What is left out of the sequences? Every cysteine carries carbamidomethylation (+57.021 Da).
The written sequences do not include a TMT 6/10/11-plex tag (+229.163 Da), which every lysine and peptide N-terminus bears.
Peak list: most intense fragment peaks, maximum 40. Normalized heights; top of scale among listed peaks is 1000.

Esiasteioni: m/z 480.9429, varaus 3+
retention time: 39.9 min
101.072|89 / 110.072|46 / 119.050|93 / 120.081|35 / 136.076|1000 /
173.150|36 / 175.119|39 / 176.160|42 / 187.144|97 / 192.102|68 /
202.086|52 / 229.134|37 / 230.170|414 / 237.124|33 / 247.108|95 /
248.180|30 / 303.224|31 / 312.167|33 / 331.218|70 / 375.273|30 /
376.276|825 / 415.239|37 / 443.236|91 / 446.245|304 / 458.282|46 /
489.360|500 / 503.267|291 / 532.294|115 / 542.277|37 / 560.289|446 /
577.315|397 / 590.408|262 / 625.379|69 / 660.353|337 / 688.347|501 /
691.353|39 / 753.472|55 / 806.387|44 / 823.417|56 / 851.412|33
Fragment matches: 101.072: imm Q; 136.076: imm Y; 230.170: tag ion; 303.224: a1; 331.218: b1; 376.276: y1; 446.245: b2; 489.360: y2; 503.267: b3; 532.294: a4; 542.277: b4-H2O; 560.289: b4; 590.408: y3; 660.353: a5; 688.347: b5; 753.472: y4; 823.417: a6; 851.412: b6
Proposed peptide: TDGGQYTLK
Confidence in the match: very strong, 99%
Chemical formula: C58[13C]8H107N13[15N]2O20 | Calculated monoisotopic mass: 1439.8026 Da | Precursor mass error: +3.0 ppm | Source protein: Titin (Ttn, A2ASS6) | Species: Mus musculus

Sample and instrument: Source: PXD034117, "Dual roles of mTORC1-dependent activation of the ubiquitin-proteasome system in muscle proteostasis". The biological source of the sample is Mus musculus. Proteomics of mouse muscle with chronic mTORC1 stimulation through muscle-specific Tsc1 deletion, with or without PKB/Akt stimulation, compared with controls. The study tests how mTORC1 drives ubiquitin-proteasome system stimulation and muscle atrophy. Experimental condition: material: skeletal muscle. The digestion used trypsin. MS/MS acquired on Q Exactive HF.